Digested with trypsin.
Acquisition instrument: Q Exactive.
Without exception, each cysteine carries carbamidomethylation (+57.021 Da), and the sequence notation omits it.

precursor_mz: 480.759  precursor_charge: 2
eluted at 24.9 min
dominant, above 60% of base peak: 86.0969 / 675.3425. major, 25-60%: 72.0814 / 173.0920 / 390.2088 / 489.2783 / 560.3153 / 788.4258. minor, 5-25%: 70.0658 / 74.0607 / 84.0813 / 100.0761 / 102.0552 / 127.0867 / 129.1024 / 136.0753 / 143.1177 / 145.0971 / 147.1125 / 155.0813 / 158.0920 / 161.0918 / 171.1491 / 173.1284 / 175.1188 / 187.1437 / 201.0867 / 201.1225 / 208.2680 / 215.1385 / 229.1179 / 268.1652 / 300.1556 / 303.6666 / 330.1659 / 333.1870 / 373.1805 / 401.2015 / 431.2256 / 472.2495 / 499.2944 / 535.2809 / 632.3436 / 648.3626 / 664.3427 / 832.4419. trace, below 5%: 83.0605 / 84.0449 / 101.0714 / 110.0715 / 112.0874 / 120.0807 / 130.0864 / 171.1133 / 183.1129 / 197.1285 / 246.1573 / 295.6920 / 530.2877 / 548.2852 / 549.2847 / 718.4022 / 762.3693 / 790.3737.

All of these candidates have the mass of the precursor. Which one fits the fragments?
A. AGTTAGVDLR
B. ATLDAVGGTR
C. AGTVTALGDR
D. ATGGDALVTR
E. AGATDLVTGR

B - ATLDAVGGTR. Matching the b and y ions to the spectrum gives 2 for A, 9 for B, 3 for C, 3 for D and 3 for E.

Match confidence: 99%
Fragment annotation:
imm(V): 72.08
imm(T): 74.06
imm(L/I): 86.10
imm(R-NH3): 112.09
internal AV-CO: 143.12
a2: 145.10
b2-H2O: 155.08
y1-NH3: 158.09
internal AV: 171.11
b2: 173.09
y1: 175.12
internal TL-CO: 187.14
internal TL-H2O: 197.13
internal LD-CO: 201.12
internal TL: 215.14
internal LD: 229.12
b3-H2O: 268.17
internal LDA: 300.16
internal TLD: 330.17
y3: 333.19
y4-NH3: 373.18
y4: 390.21
b4: 401.20
y5: 489.28
y6: 560.32
y7: 675.34
y8: 788.43